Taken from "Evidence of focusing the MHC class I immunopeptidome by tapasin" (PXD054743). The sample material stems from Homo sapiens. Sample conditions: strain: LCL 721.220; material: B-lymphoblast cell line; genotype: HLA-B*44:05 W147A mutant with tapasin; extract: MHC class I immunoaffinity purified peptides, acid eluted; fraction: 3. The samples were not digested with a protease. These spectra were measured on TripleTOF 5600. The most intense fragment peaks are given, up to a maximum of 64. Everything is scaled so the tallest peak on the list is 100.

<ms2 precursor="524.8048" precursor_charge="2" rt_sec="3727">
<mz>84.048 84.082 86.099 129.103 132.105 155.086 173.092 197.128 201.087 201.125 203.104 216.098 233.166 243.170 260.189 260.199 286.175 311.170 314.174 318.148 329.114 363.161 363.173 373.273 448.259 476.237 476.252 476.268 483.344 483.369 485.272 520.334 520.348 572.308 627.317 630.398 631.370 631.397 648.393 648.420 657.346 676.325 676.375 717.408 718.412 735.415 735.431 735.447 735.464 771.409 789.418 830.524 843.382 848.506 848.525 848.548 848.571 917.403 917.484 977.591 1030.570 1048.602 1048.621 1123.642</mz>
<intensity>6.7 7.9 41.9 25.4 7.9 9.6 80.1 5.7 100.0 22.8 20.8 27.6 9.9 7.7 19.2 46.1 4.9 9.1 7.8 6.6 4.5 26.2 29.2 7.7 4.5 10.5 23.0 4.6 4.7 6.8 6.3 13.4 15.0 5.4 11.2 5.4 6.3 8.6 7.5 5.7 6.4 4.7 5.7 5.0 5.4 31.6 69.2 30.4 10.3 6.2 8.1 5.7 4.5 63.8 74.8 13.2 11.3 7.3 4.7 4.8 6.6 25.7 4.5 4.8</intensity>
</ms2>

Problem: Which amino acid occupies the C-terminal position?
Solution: Leucine or isoleucine, written L/I.

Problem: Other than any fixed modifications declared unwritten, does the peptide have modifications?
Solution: No reportable modification.

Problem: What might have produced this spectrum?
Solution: AEISQFLKL
Match probability: 99%
Competing matches: -

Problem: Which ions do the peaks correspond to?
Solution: 84.08 immonium K-NH3, 86.10 immonium L/I, 132.11 y1, 173.09 a2, 201.09 b2, 201.13 int(IS), 216.10 int(SQ), 243.17 y2-NH3, 260.20 y2, 286.18 a3, 314.17 b3, 363.17 int(SQF), 373.27 y3, 476.25 int(ISQF), 520.35 y4, 631.37 y5-NH3, 648.42 y5, 676.33 b6, 717.41 y6-H2O, 718.41 y6-NH3, 735.45 y6, 771.41 b7-H2O, 789.42 b7, 830.52 y7-H2O, 848.53 y7, 917.48 b8, 977.59 y8, 1048.60 precursor

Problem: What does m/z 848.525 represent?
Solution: Ion: y7. m/z: 848.525. Corresponds to the last 7 residues (ISQFLKL), charge 1+.

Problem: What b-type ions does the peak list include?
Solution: b2, b3, b6, b7 and b8.

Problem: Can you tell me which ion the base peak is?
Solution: The m/z 201.087 peak is b2, meaning the first 2 residues (AE), charge 1+.

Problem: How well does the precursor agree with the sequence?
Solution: Theory gives m/z 524.8055; the error is then -1.3 ppm.